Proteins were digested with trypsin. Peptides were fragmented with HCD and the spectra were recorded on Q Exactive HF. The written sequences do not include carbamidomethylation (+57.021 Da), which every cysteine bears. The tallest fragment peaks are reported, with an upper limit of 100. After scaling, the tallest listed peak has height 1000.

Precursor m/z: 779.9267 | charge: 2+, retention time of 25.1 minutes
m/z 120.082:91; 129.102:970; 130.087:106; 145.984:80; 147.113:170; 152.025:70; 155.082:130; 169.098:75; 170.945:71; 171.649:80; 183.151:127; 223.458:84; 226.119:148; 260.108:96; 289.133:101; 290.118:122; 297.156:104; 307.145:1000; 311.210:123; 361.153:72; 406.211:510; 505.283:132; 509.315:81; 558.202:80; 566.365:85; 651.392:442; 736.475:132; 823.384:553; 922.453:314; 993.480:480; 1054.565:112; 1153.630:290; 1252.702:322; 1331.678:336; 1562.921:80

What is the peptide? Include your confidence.
* KVGPALAVGCTVVCK (99%)

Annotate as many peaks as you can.
- 129.102: y1-H2O
- 130.087: y1-NH3
- 147.113: y1
- 155.082: internal-GP
- 169.098: internal-PA
- 226.119: internal-GPA
- 260.108: internal-VC
- 289.133: y2-H2O
- 290.118: y2-NH3
- 307.145: y2
- 361.153: internal-CTV
- 406.211: y3
- 505.283: y4
- 566.365: b6
- 736.475: b8
- 823.384: y7
- 922.453: y8
- 993.480: y9
- 1054.565: b11
- 1153.630: b12
- 1252.702: b13
- 1331.678: y13

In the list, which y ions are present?
y1, y2, y3, y4, y7, y8, y9 and y13.

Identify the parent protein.
Succinate-semialdehyde dehydrogenase (SMACR_00212, A0A8S9A7Z7), residues 210 to 224.

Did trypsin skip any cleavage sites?
The peptide has 1, after K1.

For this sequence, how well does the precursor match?
+1.1 ppm, based on a calculated m/z of 779.9258.